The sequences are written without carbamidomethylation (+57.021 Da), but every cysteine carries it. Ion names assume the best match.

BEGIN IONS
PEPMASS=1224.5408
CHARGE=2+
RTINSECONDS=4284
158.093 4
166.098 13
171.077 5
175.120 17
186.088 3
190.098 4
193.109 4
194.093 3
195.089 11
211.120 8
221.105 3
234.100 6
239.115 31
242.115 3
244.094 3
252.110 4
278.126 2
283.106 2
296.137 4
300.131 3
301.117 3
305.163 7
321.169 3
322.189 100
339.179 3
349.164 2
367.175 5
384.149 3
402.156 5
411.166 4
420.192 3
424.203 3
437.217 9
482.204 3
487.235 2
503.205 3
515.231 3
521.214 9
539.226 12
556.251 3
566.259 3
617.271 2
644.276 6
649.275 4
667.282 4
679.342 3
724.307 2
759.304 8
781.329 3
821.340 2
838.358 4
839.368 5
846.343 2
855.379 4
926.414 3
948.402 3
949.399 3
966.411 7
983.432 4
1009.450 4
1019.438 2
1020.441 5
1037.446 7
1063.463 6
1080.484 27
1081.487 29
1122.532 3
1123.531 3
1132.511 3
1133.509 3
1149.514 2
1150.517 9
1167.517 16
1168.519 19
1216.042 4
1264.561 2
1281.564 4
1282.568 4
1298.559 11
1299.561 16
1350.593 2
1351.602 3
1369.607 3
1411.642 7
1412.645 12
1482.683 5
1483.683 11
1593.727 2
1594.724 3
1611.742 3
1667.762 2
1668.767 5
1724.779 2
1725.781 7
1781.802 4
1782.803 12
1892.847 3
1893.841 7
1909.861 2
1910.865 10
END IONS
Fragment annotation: y1 (175.120) | y2 (322.189) | y3 (437.217) | y4 (566.259) | y5 (679.342) | y6 (839.368) | y7 (926.414) | y8 (983.432) | y9 (1080.484) | y10 (1167.517) | y11 (1298.559) | y12 (1411.642) | y13 (1482.683) | y15 (1667.762) | y16 (1724.779) | y17 (1781.802) | y18 (1909.861) | b2 (239.115) | b3 (296.137) | b4 (367.175) | b5 (424.203) | b6 (539.226) | b7 (667.282) | b8 (724.307) | b9 (781.329) | b10 (838.358) | b11 (966.411) | b12 (1037.446) | b13 (1150.517) | b14 (1281.564) | y1-17 (158.093) | y2-17 (305.163) | y3-17 (420.192) | y9-17 (1063.463) | y10-18 (1149.514) | y14-17 (1593.727) | y18-17 (1892.847) | b2-18 (221.105) | b3-18 (278.126) | b4-18 (349.164) | b6-18 (521.214) | b7-18 (649.275) | b11-18 (948.402) | b12-18 (1019.438) | b13-18 (1132.511) | b13-17 (1133.509) | b15-18 (1350.593) | a2 (211.120) | a4 (339.179) | a12 (1009.450) | a13 (1122.532) | prec-17^2 (1216.042) | internal QG (186.088) | internal SPG (242.115) | internal DQ (244.094) | internal QGGG (300.131) | internal GDQ (301.117) | internal PGSCL (515.231) | internal PGSCLE (644.276) | y9 M+1 (1081.487) | a13 M+1 (1123.531) | y10 M+1 (1168.519) | b14 M+1 (1282.568) | y11 M+1 (1299.561) | b15-18 M+1 (1351.602) | y14-17 M+1 (1594.724) | y18-17 M+1 (1893.841)
First choice: HTGAGDQGGGQALMSPGSCLEDFR [99%]
Modified residues: only the fixed ones | Formula: C99H154N32O37S2 | Calculated mass: 2447.0594 Da | Precursor error: +3.1 ppm | Matched intensity: 75% | Bond coverage: 22 of 23 | Source protein: Collagen alpha-4(IV) chain (COL4A4, P53420) | Residues: 1604-1627 | Protein's organism: Homo sapiens | Termini: one end was not made by the enzyme | Order not fixed by the main ion series: H1-T2

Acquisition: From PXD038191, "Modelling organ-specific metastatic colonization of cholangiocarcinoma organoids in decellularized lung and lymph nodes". organism=Homo sapiens. Sample details: material: decellularized lung tissue. The proteins had been digested by trypsin. The instrument was Orbitrap Fusion Lumos, and the fragmentation method was HCD.